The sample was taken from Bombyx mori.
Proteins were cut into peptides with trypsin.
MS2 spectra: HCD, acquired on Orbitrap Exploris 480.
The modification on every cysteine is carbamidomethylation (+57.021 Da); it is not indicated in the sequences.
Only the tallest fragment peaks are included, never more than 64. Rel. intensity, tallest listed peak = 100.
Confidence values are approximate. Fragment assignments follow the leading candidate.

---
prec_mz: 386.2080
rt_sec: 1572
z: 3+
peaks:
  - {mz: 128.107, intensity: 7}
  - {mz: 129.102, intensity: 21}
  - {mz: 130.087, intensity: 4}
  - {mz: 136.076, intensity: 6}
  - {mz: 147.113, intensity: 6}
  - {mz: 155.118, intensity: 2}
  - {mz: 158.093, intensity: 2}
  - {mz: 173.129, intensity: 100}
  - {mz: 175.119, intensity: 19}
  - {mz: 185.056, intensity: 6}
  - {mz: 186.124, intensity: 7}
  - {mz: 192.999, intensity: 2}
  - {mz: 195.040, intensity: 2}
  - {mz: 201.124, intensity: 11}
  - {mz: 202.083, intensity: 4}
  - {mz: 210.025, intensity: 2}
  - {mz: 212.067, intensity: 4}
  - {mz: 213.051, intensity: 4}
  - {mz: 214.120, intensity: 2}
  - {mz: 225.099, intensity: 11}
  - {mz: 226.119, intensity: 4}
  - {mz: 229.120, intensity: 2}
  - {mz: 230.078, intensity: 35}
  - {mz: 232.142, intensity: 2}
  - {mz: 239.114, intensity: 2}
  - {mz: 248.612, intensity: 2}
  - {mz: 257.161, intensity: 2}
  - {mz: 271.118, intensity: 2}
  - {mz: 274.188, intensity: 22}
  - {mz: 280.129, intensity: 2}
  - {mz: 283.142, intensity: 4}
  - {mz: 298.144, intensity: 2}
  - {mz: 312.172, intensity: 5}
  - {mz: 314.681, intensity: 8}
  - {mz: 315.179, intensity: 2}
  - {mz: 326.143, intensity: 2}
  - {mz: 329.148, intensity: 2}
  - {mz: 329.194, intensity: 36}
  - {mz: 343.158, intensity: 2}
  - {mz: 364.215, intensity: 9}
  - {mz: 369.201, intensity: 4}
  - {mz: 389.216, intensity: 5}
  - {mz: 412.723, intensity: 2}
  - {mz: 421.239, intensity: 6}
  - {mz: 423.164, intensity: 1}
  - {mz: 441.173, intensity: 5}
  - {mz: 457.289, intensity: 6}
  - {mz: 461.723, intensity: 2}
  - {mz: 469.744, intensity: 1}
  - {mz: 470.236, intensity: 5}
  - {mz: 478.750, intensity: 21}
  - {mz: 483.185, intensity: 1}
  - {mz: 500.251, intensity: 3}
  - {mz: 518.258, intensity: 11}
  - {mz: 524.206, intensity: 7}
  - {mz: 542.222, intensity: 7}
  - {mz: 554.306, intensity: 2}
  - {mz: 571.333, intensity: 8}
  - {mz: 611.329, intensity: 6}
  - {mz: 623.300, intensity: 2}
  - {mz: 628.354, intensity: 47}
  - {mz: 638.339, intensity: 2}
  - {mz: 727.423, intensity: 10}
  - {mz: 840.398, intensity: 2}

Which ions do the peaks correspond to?
y1 +R (175.119), y2 +G (232.142), y3 +P (329.194), y4 +K (457.289), y5 +N (571.333), y6 +G (628.354), y6^2 (314.681), y7 +V (727.423), y7^2 (364.215), y8^2 +N (421.239), y9^2 +D (478.750), b2 +SL (201.124), y1-NH3 (158.093), y5-NH3 (554.306), y6-NH3 (611.329), y8-NH3^2 (412.723), y9-H2O^2 (469.744), y9-NH3^2 (470.236), a2 (173.129), int NV-CO (186.124), int DN-CO (202.083), int NV (214.120), int LD (229.120), int DN (230.078), int DNV (329.148)

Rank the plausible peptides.
SLDNVGNKPGR 0.99
Likely also present: SHTDTVEDVR (3+), giving b2 (225.099), y2 (274.188), y3 (389.216), b4 (441.173), y4 (518.258), b5 (542.222)